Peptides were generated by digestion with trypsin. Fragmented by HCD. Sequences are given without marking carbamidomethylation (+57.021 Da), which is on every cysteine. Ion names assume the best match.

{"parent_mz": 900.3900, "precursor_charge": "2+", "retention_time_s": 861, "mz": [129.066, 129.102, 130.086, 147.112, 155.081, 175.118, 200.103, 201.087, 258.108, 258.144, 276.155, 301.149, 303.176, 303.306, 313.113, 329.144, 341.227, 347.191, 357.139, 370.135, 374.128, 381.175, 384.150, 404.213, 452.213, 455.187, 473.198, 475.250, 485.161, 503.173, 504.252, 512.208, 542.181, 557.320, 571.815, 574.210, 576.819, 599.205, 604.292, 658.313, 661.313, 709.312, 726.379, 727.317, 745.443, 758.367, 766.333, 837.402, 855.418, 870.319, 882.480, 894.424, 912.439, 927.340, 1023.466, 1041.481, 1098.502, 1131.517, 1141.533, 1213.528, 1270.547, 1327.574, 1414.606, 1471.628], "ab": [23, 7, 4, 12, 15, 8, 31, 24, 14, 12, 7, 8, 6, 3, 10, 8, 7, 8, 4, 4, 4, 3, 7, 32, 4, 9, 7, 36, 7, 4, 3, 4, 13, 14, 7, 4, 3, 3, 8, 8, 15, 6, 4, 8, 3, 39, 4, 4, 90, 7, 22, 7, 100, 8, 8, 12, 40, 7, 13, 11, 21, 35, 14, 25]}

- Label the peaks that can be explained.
  b(2) = 129.066, y(1)-H2O = 129.102, y(1)-NH3 = 130.086, y(1) = 147.112, int GP = 155.081, b(3) = 200.103, int AE = 201.087, int AEG = 258.108, y(2)-H2O = 258.144, y(2) = 276.155, a(4) = 301.149, b(4) = 329.144, y(3) = 347.191, int EGPP = 381.175, y(4) = 404.213, int PPGEA = 452.213, b(6)-H2O = 455.187, b(6) = 473.198, y(5) = 475.250, b(7)-H2O = 512.208, y(6) = 604.292, y(7) = 661.313, y(17)-H2O++ = 727.317, y(8) = 758.367, y(9)-H2O = 837.402, y(9) = 855.418, b(11)-H2O = 870.319, y(10)-H2O = 894.424, y(10) = 912.439, b(12)-H2O = 927.340, y(11)-H2O = 1023.466, y(11) = 1041.481, y(12) = 1098.502, y(13) = 1213.528, y(14) = 1270.547, y(15) = 1327.574, y(16) = 1414.606, y(17) = 1471.628

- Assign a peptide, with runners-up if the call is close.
  GAAEGSGGDGEGPPGEAGAEK - very likely, 90%

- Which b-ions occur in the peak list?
  b2, b3, b4 and b6.

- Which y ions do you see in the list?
  y1, y2, y3, y4, y5, y6, y7, y8, y9, y10, y11, y12, y13, y14, y15, y16 and y17.

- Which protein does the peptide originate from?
  Homeobox protein Hox-D11 (HOXD11, P31277), residues 236 to 256.